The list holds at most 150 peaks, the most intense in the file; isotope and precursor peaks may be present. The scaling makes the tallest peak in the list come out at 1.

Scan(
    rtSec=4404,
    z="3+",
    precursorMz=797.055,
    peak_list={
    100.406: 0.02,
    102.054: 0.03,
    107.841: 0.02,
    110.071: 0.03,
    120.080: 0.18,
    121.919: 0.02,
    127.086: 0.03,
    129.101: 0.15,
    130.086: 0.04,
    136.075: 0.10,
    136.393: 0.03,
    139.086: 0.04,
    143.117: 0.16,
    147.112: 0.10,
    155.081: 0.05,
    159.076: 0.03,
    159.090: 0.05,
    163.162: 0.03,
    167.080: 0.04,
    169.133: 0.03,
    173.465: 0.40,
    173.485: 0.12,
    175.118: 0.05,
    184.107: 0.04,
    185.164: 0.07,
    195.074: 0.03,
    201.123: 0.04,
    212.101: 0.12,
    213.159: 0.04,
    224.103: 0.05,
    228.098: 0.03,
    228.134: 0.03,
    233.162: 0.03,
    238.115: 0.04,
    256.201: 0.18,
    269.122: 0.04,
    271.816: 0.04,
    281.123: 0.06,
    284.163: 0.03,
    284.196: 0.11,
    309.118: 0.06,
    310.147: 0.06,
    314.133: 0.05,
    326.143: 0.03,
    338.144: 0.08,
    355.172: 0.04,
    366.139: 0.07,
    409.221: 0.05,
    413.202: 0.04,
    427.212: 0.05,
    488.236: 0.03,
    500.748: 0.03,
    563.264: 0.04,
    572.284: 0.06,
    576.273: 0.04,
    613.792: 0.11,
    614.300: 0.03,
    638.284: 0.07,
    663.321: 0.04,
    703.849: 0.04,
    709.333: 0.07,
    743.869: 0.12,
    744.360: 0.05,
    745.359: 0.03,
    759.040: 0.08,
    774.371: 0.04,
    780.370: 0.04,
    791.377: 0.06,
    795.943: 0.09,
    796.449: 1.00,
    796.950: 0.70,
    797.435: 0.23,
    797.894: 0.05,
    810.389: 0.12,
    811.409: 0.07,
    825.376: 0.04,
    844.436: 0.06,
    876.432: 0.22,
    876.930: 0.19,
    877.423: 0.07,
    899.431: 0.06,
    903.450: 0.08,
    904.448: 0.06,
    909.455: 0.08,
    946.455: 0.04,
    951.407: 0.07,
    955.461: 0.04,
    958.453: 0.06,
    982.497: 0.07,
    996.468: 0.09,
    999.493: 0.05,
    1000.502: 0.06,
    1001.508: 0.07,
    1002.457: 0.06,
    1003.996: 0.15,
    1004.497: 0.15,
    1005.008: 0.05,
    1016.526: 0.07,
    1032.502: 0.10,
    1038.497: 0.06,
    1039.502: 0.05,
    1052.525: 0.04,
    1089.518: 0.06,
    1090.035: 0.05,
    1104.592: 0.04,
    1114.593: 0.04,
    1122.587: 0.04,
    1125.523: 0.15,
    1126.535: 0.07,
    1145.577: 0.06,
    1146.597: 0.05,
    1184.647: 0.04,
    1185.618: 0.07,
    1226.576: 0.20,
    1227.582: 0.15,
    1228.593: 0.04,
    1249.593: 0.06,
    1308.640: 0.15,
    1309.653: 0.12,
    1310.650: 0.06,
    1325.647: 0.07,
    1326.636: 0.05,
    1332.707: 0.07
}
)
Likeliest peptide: [Carbamidomethyl]-GPGGGPGTPTDLVTSEVTHYSFR
ID confidence: uncertain, 45%
Identified fragments:
175.118,y1
409.221,y3
572.284,y4
709.333,y5
355.172,y5^2
810.389,y6
909.455,y7
1038.497,y8
1125.523,y9
563.264,y9^2
1226.576,y10
613.792,y10^2
1325.647,y11
663.321,y11^2
876.432,y15^2
955.461,y17^2
1003.996,y18^2
1032.502,y19^2
1089.518,y21^2
212.101,b2
269.122,b3
326.143,b4
638.284,b8
951.407,b11
1308.640,y11-NH3
946.455,y17-H2O^2
184.107,a2
791.377,prec-NH3^3
314.133,internal PTD
102.054,imm. E
110.071,imm. H
120.080,imm. F
136.075,imm. Y
876.930,y15^2 13C
1004.497,y18^2 13C
1039.502,y8 13C
1126.535,y9 13C
1227.582,y10 13C
1228.593,y10 13C2
1309.653,y11-NH3 13C
1310.650,y11-NH3 13C2

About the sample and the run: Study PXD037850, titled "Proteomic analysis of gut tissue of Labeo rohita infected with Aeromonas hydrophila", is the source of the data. Species: Labeo rohita. Digestion: trypsin. Acquisition: HCD on Orbitrap Fusion.